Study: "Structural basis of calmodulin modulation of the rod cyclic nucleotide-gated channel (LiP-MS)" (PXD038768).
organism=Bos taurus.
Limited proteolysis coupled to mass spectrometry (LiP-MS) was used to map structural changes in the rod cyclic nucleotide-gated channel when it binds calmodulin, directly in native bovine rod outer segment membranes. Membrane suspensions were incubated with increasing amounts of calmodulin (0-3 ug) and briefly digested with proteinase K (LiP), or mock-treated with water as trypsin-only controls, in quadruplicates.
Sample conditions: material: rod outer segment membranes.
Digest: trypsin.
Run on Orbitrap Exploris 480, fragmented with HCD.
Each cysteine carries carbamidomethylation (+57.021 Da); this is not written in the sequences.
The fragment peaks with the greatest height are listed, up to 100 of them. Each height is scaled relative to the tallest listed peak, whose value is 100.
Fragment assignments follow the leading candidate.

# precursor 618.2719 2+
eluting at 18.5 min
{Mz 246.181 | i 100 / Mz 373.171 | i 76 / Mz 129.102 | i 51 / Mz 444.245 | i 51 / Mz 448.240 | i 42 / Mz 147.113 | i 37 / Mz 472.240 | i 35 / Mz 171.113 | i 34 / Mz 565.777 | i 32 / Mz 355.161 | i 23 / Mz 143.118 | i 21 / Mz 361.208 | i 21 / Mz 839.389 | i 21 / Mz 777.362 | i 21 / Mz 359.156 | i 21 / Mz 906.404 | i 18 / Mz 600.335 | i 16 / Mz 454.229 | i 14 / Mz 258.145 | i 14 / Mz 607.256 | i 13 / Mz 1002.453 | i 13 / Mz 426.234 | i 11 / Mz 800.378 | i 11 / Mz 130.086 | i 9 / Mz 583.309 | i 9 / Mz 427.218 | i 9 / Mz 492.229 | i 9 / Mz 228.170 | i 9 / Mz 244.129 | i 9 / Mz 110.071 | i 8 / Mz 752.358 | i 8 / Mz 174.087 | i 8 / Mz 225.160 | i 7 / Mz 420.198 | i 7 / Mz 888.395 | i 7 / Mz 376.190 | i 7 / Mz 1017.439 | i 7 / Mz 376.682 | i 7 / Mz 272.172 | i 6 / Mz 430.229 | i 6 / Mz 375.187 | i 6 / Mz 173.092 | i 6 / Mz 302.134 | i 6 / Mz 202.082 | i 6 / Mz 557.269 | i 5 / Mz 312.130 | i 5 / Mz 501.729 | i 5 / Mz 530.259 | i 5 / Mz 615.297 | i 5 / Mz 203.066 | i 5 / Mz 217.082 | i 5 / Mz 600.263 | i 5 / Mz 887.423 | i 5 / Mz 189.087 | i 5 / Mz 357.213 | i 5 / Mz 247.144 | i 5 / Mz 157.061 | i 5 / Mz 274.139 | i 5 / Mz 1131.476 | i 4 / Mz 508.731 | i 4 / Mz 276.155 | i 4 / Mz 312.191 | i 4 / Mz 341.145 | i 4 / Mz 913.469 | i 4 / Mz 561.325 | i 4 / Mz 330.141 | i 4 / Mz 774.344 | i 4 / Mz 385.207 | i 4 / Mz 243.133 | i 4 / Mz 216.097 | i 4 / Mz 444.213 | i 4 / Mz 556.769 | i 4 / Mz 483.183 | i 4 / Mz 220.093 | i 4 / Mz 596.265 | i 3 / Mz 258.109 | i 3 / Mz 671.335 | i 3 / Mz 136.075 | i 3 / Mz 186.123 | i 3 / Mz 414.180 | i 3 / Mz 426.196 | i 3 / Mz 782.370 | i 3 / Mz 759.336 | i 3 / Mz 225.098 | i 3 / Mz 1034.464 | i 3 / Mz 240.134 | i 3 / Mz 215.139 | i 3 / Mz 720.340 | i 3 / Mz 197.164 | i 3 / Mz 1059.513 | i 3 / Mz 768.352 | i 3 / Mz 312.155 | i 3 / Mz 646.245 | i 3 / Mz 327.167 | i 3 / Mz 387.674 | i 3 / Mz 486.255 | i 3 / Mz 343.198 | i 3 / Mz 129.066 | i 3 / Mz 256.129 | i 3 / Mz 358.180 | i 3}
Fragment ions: 147.113 is y1 | 276.155 is y2 | 492.229 is y4 | 607.256 is y5 | 720.340 is y6 | 777.362 is y7 | 906.404 is y8 | 1034.464 is y9 | 202.082 is b2 | 330.141 is b3 | 129.102 is y1-18 | 130.086 is y1-17 | 258.145 is y2-18 | 888.395 is y8-18 | 1017.439 is y9-17 | 508.731 is y9-18(2+) | 312.130 is b3-18 | 174.087 is a2
Sequences that fit: {"NSQEGIDSEEK": "firm"}
Modified residues: none
Formula: C48H78N14O24
Calculated monoisotopic mass: 1234.5313 Da
Intensity explained: 21%
Cleavages seen: 8 of 10
Protein: Plasma membrane calcium-transporting ATPase 4 (ATP2B4, D3K0R6)
Position in protein: 327-337
Observed mass: 1234.529 Da
Specificity: one end was not made by the enzyme
Residues whose order the peaks leave open: N1-S2, S8-E9